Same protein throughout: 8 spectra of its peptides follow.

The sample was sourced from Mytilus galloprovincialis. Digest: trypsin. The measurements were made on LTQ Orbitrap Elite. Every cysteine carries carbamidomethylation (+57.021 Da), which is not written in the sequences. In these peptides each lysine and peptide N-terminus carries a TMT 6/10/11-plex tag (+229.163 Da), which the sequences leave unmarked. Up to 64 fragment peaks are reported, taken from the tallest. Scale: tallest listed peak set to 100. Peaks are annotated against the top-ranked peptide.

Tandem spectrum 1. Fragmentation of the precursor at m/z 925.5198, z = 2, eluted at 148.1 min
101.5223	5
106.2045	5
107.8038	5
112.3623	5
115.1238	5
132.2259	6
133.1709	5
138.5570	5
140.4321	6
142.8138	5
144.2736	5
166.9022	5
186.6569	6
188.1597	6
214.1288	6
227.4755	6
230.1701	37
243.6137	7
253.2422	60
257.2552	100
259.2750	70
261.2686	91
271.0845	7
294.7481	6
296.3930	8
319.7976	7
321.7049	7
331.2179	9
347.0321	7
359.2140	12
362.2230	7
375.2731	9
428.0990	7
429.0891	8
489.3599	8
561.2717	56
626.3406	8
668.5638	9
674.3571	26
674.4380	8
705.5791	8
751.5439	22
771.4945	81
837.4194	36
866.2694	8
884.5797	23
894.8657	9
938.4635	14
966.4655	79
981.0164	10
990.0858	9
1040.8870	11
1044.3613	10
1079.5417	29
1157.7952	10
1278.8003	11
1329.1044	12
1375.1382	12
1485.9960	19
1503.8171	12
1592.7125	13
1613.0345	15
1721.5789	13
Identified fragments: 489.3599 = y2, 674.4380 = y4, 771.4945 = y5, 884.5797 = y6, 359.2140 = b1, 561.2717 = b3, 674.3571 = b4, 837.4194 = b5, 966.4655 = b6, 1079.5417 = b7, 331.2179 = a1, 938.4635 = a6, 230.1701 = tag ion
ID: ESDLYELPGQLK [very strong, 99%]

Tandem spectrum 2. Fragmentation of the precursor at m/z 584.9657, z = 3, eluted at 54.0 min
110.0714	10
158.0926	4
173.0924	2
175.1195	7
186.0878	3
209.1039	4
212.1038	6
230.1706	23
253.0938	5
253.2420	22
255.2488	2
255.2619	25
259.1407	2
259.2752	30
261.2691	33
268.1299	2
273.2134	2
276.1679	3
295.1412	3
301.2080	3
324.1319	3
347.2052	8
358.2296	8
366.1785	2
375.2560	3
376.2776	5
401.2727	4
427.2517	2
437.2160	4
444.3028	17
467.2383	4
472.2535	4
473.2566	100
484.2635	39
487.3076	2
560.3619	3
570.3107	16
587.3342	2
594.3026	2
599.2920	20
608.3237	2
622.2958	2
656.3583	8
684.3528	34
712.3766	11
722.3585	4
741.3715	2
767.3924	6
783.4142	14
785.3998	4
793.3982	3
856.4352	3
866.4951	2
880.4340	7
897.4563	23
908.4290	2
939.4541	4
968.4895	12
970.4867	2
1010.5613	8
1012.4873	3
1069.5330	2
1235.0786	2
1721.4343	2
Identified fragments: 175.1195 = y1, 276.1679 = y2, 347.2052 = y3, 484.2635 = y4, 599.2920 = y5, 712.3766 = y6, 783.4142 = y7, 897.4563 = y8, 968.4895 = y9, 1069.5330 = y10, 301.2080 = b1, 358.2296 = b2, 473.2566 = b3, 570.3107 = b4, 684.3528 = b5, 785.3998 = b6, 856.4352 = b7, 970.4867 = b8, 158.0926 = y1-NH3, 259.1407 = y2-NH3, 467.2383 = y4-NH3, 880.4340 = y8-NH3, 767.3924 = b6-H2O, 273.2134 = a1, 656.3583 = a5, 173.0924 = int(TA), 186.0878 = int(AN), 209.1039 = int(HA), 212.1038 = int(PN), 253.0938 = int(DH), 324.1319 = int(DHA), 366.1785 = int(IDH), 437.2160 = int(AIDH), 110.0714 = immonium H, 230.1706 = tag ion
ID: AGDPNTANAIDHATR [very strong, 99%]

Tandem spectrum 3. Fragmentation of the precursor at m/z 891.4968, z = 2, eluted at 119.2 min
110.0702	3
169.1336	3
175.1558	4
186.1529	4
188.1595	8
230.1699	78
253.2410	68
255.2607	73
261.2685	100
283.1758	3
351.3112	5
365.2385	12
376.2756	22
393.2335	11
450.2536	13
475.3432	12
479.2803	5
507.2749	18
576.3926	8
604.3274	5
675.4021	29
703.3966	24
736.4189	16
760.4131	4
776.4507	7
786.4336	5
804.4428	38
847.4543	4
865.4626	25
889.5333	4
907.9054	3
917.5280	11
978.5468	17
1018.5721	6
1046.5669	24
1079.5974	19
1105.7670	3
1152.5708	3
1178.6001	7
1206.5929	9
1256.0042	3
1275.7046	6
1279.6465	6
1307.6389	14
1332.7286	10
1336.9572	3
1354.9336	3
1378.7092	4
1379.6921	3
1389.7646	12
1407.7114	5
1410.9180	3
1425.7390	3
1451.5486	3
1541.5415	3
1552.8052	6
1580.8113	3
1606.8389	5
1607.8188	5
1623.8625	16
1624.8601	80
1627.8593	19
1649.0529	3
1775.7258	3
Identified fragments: 376.2756 = y1, 475.3432 = y2, 576.3926 = y3, 736.4189 = y4, 865.4626 = y5, 978.5468 = y6, 1079.5974 = y7, 1275.7046 = y9, 1332.7286 = y10, 1389.7646 = y11, 393.2335 = b1, 450.2536 = b2, 507.2749 = b3, 604.3274 = b4, 703.3966 = b5, 804.4428 = b6, 917.5280 = b7, 1046.5669 = b8, 1206.5929 = b9, 1307.6389 = b10, 847.4543 = y5-H2O, 786.4336 = b6-H2O, 365.2385 = a1, 479.2803 = a3, 675.4021 = a5, 776.4507 = a6, 889.5333 = a7, 1018.5721 = a8, 1178.6001 = a9, 1279.6465 = a10, 230.1699 = tag ion
ID: YGGPVTIECTVK [very strong, 99%]

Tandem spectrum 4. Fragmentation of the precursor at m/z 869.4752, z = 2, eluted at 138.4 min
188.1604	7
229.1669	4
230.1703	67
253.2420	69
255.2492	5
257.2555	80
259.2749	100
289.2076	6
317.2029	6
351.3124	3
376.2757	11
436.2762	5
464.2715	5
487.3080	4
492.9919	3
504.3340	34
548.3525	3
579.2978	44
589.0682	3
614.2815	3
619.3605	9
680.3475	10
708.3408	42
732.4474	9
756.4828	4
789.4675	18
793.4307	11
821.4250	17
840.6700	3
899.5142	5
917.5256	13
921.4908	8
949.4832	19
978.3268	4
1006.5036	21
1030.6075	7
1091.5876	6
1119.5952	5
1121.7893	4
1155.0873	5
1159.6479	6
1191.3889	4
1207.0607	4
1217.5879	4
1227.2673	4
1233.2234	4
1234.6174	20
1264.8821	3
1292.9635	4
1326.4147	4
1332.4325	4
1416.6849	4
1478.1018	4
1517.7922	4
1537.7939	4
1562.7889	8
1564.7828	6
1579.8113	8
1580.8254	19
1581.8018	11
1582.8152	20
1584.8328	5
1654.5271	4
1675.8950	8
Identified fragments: 376.2757 = y1, 504.3340 = y2, 619.3605 = y3, 732.4474 = y4, 789.4675 = y5, 917.5256 = y6, 1030.6075 = y7, 1159.6479 = y8, 317.2029 = b1, 464.2715 = b2, 579.2978 = b3, 708.3408 = b4, 821.4250 = b5, 949.4832 = b6, 1006.5036 = b7, 1119.5952 = b8, 1234.6174 = b9, 487.3080 = y2-NH3, 899.5142 = y6-H2O, 1217.5879 = b9-NH3, 289.2076 = a1, 436.2762 = a2, 680.3475 = a4, 793.4307 = a5, 921.4908 = a6, 1091.5876 = a8, 230.1703 = tag ion
ID: SFDELQGLDQK [very strong, 99%]

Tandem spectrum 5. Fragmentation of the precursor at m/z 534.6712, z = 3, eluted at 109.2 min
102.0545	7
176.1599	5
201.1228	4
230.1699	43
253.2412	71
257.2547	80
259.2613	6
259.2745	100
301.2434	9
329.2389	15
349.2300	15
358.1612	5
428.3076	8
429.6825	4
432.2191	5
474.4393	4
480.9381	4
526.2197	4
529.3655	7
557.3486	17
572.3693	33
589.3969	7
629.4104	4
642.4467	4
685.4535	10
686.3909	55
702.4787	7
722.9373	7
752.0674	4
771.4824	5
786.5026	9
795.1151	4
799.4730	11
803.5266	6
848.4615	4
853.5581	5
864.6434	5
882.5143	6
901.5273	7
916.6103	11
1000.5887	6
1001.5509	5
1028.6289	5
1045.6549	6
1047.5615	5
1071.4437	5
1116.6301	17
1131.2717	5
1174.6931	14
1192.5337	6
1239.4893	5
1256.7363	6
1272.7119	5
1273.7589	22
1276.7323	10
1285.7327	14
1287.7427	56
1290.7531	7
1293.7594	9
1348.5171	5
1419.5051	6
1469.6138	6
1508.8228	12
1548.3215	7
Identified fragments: 589.3969 = y3, 702.4787 = y4, 803.5266 = y5, 916.6103 = y6, 1045.6549 = y7, 1174.6931 = y8, 1273.7589 = y9, 329.2389 = b1, 428.3076 = b2, 557.3486 = b3, 686.3909 = b4, 799.4730 = b5, 572.3693 = y3-NH3, 685.4535 = y4-NH3, 786.5026 = y5-NH3, 1028.6289 = y7-NH3, 1256.7363 = y9-NH3, 882.5143 = b6-H2O, 301.2434 = a1, 771.4824 = a5, 358.1612 = int(VEE), 102.0545 = immonium E, 230.1699 = tag ion
ID: VVEELTIGKR [very strong, 99%]

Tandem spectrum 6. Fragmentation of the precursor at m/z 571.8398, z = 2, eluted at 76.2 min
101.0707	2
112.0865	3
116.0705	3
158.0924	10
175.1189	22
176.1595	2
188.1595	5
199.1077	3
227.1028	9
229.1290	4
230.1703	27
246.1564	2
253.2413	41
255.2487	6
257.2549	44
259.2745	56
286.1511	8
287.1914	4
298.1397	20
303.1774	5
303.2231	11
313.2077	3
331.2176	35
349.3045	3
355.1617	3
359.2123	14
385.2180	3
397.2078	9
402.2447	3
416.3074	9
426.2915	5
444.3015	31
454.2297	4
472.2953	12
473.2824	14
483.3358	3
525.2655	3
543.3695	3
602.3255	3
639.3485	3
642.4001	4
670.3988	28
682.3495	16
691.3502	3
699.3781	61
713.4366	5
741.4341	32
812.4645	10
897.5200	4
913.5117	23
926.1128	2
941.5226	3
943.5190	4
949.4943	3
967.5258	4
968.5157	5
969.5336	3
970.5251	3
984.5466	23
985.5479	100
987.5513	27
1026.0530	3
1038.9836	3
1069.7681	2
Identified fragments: 175.1189 = y1, 246.1564 = y2, 303.1774 = y3, 402.2447 = y4, 473.2824 = y5, 602.3255 = y6, 699.3781 = y7, 812.4645 = y8, 331.2176 = b1, 444.3015 = b2, 670.3988 = b4, 741.4341 = b5, 897.5200 = b7, 158.0924 = y1-NH3, 229.1290 = y2-NH3, 286.1511 = y3-NH3, 385.2180 = y4-NH3, 682.3495 = y7-NH3, 426.2915 = b2-H2O, 303.2231 = a1, 416.3074 = a2, 642.4001 = a4, 713.4366 = a5, 298.1397 = int(PEA), 397.2078 = int(PEAV), 454.2297 = int(PEAVG), 525.2655 = int(PEAVGA), 112.0865 = immonium R-NH3, 230.1703 = tag ion
ID: TIPEAVGAR [very strong, 99%]

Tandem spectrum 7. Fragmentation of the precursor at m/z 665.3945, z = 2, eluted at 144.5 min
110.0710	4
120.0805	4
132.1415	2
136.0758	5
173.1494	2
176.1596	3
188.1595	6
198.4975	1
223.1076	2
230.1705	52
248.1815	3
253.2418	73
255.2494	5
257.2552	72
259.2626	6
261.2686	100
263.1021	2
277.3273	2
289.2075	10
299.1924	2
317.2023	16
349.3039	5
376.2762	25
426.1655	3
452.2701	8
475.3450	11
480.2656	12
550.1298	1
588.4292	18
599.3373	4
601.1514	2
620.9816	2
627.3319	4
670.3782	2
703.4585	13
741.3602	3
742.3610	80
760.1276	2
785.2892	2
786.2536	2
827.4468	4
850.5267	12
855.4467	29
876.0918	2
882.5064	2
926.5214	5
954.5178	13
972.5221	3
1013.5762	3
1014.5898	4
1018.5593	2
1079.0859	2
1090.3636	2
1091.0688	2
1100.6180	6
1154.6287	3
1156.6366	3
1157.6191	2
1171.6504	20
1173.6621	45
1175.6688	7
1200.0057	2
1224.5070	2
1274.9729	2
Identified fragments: 376.2762 = y1, 475.3450 = y2, 588.4292 = y3, 703.4585 = y4, 850.5267 = y5, 317.2023 = b1, 480.2656 = b2, 627.3319 = b3, 742.3610 = b4, 855.4467 = b5, 954.5178 = b6, 289.2075 = a1, 452.2701 = a2, 599.3373 = a3, 827.4468 = a5, 926.5214 = a6, 426.1655 = int(YFD), 120.0805 = immonium F, 136.0758 = immonium Y, 230.1705 = tag ion
ID: SYFDLVK [very strong, 99%]

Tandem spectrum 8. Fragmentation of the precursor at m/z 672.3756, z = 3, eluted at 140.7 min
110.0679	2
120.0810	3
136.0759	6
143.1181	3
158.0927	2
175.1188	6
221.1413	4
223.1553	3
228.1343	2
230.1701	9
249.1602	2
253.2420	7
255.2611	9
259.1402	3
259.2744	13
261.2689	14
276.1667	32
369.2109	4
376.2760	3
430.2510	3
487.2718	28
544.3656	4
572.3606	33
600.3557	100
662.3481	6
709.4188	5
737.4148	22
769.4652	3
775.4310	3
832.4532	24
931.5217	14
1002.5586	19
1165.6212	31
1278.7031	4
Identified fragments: 175.1188 = y1, 276.1667 = y2, 662.3481 = y6, 775.4310 = y7, 832.4532 = y8, 931.5217 = y9, 1002.5586 = y10, 1165.6212 = y11, 1278.7031 = y12, 430.2510 = b2, 487.2718 = b3, 600.3557 = b4, 737.4148 = b5, 369.2109 = b5^2+, 158.0927 = y1-NH3, 259.1402 = y2-NH3, 572.3606 = a4, 709.4188 = a5, 228.1343 = int(AVG), 136.0759 = immonium Y, 230.1701 = tag ion
ID: AEGIHIYAVGIGLTDTR [very strong, 99%]

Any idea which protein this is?
Collagen, type VI, alpha (MGAL_10B022863, A0A8B6H779).